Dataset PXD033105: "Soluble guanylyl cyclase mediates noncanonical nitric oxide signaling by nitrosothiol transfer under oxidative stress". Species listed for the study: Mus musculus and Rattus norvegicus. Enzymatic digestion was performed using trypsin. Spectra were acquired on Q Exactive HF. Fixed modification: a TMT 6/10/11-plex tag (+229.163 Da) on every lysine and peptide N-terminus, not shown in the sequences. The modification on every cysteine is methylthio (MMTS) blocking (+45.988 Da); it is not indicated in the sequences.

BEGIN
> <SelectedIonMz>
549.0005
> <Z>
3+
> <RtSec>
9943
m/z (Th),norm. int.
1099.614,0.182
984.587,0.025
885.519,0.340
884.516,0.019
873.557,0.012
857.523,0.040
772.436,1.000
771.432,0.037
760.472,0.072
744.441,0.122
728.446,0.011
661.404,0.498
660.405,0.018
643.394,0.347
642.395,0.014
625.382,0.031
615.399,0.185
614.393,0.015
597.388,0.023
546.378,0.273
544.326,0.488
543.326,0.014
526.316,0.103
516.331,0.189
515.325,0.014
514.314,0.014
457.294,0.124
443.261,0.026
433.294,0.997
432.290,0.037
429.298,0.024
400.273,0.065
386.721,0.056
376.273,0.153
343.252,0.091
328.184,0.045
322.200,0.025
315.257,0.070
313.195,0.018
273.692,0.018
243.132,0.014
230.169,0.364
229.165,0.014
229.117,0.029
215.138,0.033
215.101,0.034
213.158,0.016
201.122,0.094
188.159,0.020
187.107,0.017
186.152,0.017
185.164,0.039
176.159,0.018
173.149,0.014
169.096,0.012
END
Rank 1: LGGSVELVDIGK
Confidence: high, 99%
Molecular formula: C68[13C]8H131N15[15N]2O22
Intensity explained: 94%
Neutral mass: 1643.980 Da
Residues the ladder does not order: none
Fragment ions: 376.273 = y1, 433.294 = y2, 546.378 = y3, 273.692 = y3^2, 661.404 = y4, 760.472 = y5, 873.557 = y6, 343.252 = b1, 400.273 = b2, 457.294 = b3, 544.326 = b4, 643.394 = b5, 772.436 = b6, 885.519 = b7, 984.587 = b8, 1099.614 = b9, 322.200 = y4-18^2, 526.316 = b4-18, 625.382 = b5-18, 315.257 = a1, 429.298 = a3, 516.331 = a4, 615.399 = a5, 744.441 = a6, 857.523 = a7, 543.326 = precursor-17^3, 169.096 = SV-18 internal, 185.164 = LV-28 internal, 187.107 = SV internal, 201.122 = VE-28 internal, 213.158 = LV internal, 215.101 = VD internal, 215.138 = EL-28 internal, 229.117 = VE internal, 243.132 = EL internal, 328.184 = LVD internal, 230.169 = intact tag